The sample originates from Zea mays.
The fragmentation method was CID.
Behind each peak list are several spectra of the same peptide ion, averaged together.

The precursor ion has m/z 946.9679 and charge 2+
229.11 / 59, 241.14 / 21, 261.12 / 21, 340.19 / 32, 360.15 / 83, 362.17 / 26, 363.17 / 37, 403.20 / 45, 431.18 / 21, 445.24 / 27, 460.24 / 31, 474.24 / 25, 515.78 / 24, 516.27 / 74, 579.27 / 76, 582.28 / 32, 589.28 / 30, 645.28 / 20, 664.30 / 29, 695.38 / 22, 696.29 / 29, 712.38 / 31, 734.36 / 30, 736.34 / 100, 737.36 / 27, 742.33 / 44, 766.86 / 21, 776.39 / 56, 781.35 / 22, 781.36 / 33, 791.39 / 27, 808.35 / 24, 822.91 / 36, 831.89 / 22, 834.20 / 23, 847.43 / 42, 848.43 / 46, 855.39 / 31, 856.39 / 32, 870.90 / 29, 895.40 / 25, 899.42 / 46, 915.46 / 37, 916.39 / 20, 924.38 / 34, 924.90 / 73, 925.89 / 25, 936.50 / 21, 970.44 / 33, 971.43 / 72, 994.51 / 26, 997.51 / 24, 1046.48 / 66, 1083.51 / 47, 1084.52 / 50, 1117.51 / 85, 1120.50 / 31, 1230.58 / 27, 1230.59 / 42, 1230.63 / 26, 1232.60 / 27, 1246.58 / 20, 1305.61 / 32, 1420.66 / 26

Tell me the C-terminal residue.
That is lysine (K).

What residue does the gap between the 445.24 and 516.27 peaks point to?
The distance between the peaks is 71.03, which fits the residue mass of alanine (A), 71.04.

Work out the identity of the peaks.
460.24 (y5); 589.28 (y6); 736.34 (y7); 899.42 (y8); 1046.48 (y9); 1117.51 (y10); 1230.63 (y11); 781.36 (y14^2); 445.24 (b4); 516.27 (b5); 776.39 (b7); 847.43 (b8); 994.51 (b9); 645.28 (b6-H2O); 403.20 (int AM[Oxidation]LA); 848.43 (b8+i)

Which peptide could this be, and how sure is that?
IAM[Oxidation]LAM[Oxidation]LAFYFEAGQGK
Match probability: 0.99

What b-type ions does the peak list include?
b4, b5, b7, b8 and b9.